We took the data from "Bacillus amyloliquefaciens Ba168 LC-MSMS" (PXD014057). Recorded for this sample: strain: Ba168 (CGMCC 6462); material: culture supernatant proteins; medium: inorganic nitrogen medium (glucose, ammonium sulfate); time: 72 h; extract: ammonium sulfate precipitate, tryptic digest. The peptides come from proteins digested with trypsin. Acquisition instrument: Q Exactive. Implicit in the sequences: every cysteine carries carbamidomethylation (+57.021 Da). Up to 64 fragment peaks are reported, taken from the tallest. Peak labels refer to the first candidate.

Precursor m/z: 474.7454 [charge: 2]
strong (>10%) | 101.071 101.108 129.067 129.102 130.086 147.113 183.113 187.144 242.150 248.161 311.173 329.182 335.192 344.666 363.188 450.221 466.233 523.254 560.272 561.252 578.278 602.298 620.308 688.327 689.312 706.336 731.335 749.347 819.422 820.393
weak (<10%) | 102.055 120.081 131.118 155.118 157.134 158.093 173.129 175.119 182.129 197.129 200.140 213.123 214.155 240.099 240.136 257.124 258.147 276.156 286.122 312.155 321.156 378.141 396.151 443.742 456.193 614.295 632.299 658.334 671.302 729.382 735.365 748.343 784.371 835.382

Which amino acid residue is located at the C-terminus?
It is lysine (K).

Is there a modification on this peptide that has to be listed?
No, none to report.

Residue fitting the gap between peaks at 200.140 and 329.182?
Delta = 129.042; match: glutamate (E) (residue mass 129.043).

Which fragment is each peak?
y1 +K at 147.113 | y2 +T at 248.161 | y3 +S at 335.192 | y4 +M at 466.233 | y5 +G at 523.254 | y6 +P at 620.308 | y7 +E at 749.347 | y8 +A at 820.393 | b2 +KA at 200.140 | b3 +E at 329.182 | b6 +PGM at 614.295 | y1-H2O at 129.102 | y1-NH3 at 130.086 | y6-H2O at 602.298 | y7-H2O at 731.335 | b2-H2O at 182.129 | b2-NH3 at 183.113 | b3-H2O at 311.173 | b3-NH3 at 312.155 | b8-H2O at 784.371 | a1 at 101.108 | internal PGM at 286.122 | imm(E) at 102.055

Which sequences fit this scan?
{"KAEPGMSTK": "firm"}

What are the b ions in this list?
b2, b3 and b6.

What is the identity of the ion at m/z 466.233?
That's y4 at m/z 466.233, in other words the last 4 residues (MSTK), charge 1+.

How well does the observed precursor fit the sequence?
theoretical_mz=474.7446; error=+1.7 ppm.